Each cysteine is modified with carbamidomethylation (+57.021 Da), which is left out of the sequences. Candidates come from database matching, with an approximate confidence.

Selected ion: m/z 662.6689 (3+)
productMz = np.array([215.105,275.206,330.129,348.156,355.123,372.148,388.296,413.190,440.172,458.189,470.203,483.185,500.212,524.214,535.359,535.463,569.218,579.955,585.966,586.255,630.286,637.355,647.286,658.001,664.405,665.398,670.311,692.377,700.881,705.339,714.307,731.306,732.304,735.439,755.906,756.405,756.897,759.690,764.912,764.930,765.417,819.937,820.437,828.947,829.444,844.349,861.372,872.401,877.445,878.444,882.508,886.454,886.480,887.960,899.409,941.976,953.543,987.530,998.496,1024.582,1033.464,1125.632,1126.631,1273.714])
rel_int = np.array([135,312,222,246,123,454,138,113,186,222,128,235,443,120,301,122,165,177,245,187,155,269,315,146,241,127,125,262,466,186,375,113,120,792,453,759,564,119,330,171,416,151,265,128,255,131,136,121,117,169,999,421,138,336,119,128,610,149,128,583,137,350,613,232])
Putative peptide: DVDQQQFTAAFAEFLKK
Match confidence: secure
Mods: none
Formula: C91H136N22O28
Error: -2.3 ppm
Cleavages seen: 14 of 16
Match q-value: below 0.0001
Neutral mass: 1984.985 Da
Order not shown by the fragments: D1-V2
Peak identities: 275.206: y2, 388.296: y3, 535.359: y4, 664.405: y5, 735.439: y6, 882.508: y7, 953.543: y8, 1024.582: y9, 1125.632: y10, 700.881: y12^2, 764.912: y13^2, 828.947: y14^2, 886.454: y15^2, 215.105: b2, 330.129: b3, 458.189: b4, 586.255: b5, 714.307: b6, 861.372: b7, 1033.464: b9, 692.377: y12-NH3^2, 755.906: y13-H2O^2, 756.405: y13-NH3^2, 819.937: y14-H2O^2, 820.437: y14-NH3^2, 877.445: y15-H2O^2, 440.172: b4-H2O, 569.218: b5-NH3, 844.349: b7-NH3, 348.156: int. FAE, 372.148: int. DQQ, 500.212: int. DQQQ, 765.417: y13^2 M+1, 829.444: y14^2 M+1

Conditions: Species: Adineta vaga. Experimental condition: material: whole animal soluble protein extract. The protease used was trypsin. Analysis was carried out on timsTOF Pro.